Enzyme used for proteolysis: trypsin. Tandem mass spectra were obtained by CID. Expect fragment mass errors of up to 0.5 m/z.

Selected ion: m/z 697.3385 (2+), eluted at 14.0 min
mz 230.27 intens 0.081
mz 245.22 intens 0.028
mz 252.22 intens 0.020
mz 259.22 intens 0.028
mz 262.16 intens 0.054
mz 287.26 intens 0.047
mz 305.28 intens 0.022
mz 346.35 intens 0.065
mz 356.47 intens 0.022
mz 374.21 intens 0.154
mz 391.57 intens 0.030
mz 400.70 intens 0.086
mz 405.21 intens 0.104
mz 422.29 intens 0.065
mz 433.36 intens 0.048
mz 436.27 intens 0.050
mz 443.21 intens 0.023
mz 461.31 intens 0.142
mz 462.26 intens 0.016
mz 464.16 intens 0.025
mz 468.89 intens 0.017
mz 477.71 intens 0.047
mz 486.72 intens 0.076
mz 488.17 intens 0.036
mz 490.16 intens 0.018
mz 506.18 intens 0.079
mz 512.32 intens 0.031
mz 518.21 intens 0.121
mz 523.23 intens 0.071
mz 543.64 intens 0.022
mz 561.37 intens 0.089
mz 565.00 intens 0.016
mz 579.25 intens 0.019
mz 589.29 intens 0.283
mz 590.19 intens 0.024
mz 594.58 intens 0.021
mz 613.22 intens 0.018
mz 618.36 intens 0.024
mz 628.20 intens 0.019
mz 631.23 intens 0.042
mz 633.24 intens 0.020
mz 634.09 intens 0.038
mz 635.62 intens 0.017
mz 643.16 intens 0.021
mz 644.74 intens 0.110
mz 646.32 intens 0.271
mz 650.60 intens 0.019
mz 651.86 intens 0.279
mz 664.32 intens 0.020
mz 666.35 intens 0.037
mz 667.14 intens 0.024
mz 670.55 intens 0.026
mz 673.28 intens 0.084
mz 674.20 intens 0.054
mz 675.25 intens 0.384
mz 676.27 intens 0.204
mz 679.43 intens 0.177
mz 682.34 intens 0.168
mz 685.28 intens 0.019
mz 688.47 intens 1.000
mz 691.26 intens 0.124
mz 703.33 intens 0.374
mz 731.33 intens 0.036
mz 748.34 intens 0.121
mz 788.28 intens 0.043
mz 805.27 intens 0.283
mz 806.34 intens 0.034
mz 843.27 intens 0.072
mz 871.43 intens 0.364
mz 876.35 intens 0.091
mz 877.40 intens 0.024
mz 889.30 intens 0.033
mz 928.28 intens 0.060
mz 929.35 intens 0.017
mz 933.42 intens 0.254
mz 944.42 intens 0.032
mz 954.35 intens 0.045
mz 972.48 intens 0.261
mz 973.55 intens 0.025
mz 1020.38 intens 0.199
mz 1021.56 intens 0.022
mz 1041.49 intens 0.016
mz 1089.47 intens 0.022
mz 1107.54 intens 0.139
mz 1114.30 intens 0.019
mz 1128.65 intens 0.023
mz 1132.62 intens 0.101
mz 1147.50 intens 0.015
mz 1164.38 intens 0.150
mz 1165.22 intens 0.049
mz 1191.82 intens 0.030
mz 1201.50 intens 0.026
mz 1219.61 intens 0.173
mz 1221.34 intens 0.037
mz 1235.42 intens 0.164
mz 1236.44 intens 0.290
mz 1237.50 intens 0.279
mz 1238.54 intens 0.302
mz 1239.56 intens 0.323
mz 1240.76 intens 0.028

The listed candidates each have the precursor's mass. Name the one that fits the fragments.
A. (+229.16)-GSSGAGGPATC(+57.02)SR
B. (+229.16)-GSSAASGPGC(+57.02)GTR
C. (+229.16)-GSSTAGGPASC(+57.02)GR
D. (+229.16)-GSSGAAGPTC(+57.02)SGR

Candidate A.

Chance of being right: 99%
Ions assigned: y2 +SR 262.16; y3 +C(+57.02) 422.29; y4 +T 523.23; y6 +PA 691.26; y7 +G 748.34; y8 +G 805.27; y9 +A 876.35; y10 +G 933.42; y11 +S 1020.38; y12 +S 1107.54; b1 +(+229.16)-G 287.26; b2 +S 374.21; b3 +S 461.31; b4 +G 518.21; b5 +A 589.29; b6 +G 646.32; b7 +G 703.33; b9 +PA 871.43; b10 +T 972.48; b11 +C(+57.02) 1132.62; b12 +S 1219.61; y3-NH3 405.21; y4-NH3 506.18; y6-H2O 673.28; y7-NH3 731.33; y8-NH3 788.28; y12-H2O 1089.47; b3-H2O 443.21; b7-H2O 685.28; b12-H2O 1201.50; a1 259.22; a3 433.36; a5 561.37; a6 618.36; precursor-H2O(2+) 688.47; b3+i 462.26; b5+i 590.19; y8+i 806.34; y9+i 877.40; b10+i 973.55; y11+i 1021.56